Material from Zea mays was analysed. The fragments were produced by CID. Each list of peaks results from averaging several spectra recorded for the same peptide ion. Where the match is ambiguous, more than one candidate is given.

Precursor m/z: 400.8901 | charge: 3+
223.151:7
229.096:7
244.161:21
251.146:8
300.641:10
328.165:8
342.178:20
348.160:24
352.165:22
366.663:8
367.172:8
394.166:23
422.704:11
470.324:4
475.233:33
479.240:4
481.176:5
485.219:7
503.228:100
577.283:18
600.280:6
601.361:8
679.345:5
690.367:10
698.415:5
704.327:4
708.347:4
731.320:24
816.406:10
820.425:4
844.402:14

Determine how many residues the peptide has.
The peptide has 10 residues.

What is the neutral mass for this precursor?
1199.648 Da, the result of (m/z minus 1.00728) times 3.

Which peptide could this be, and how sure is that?
HLDHPMLIPK
Assignment confidence: 99%
Alternative assignments: none

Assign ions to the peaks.
244.161 y2, 470.324 y4, 601.361 y5, 698.415 y6, 251.146 b2, 503.228 b4, 600.280 b5, 300.641 b5(2+), 731.320 b6, 844.402 b7, 422.704 b7(2+), 479.240 b8(2+), 348.160 b3-H2O, 485.219 b4-H2O, 223.151 a2, 475.233 a4, 816.406 a7, 229.096 int. PM, 342.178 int. PML, 481.176 int. DHPM

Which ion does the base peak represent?
The ion observed at m/z 503.228 is b4. It represents the first 4 residues (HLDH), charge 1+.